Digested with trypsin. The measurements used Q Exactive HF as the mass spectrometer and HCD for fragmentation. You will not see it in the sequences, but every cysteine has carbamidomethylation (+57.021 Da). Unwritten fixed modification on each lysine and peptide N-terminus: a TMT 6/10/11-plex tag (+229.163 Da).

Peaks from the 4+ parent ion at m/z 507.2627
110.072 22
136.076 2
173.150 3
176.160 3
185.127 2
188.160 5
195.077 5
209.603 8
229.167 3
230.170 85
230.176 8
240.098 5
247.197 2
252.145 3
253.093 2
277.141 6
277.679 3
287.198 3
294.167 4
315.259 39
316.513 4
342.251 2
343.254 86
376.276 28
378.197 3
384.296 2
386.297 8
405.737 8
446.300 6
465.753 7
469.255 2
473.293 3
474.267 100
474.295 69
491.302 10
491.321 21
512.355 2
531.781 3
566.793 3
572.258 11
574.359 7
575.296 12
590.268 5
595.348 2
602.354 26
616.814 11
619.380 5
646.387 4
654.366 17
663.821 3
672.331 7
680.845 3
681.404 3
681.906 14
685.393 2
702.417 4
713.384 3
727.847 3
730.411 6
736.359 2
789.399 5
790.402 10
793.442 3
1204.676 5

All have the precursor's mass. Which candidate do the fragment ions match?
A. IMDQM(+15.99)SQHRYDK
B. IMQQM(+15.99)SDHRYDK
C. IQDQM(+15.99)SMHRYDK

The answer is IMQQM(+15.99)SDHRYDK, option B. Matching the b and y ions to the spectrum gives 8 for A, 12 for B and 7 for C.

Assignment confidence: very strong, 99%
Matched peaks:
376.276: y1 +K
491.302: y2 +D
654.366: y3 +Y
405.737: y4 2+ +R
474.267: y5 2+ +H
316.513: y5 3+
531.781: y6 2+ +D
575.296: y7 2+ +S
343.254: b1 +I
474.295: b2 +M
602.354: b3 +Q
730.411: b4 +Q
473.293: y2-H2O
793.442: y4-NH3
465.753: y5-NH3 2+
713.384: b4-NH3
315.259: a1
446.300: a2
574.359: a3
702.417: a4
253.093: internal DH
294.167: internal HR
572.258: internal DHRY
110.072: imm H
136.076: imm Y
230.170: cleaved tag